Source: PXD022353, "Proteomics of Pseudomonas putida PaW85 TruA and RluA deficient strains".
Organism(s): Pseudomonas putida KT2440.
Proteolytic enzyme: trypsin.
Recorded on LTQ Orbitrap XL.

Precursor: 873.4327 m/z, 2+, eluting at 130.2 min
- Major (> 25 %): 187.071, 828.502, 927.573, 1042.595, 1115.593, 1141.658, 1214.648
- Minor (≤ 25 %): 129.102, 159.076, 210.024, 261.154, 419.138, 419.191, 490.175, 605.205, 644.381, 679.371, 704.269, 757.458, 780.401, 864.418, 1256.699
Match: DASDTDVDVALNRLNK, very high, 99%
Mods: none | Elemental formula: C71H120N22O29 | Explained intensity: 75% | Backbone bonds with an ion: 10 of 15 | Protein: Succinate dehydrogenase flavoprotein subunit (sdhA, Q88FA7) | Position in protein: 433-448 | Order not shown by the fragments: D1-A2, S3-D4, N12-L14, N15-K16
Matched peaks: y9 at 1042.595 | y7 at 828.502 | y8 at 927.573 | y10 at 1141.658 | b2 at 187.071 | b6 at 605.205 | y11 at 1256.699 | y5 at 644.381 | y12^2+ at 679.371 | y6 at 757.458 | a2 at 159.076 | y1-H2O at 129.102 | internal-SDTD at 419.138 | y14^2+ at 780.401 | b7 at 704.269 | y2 at 261.154 | b5 at 490.175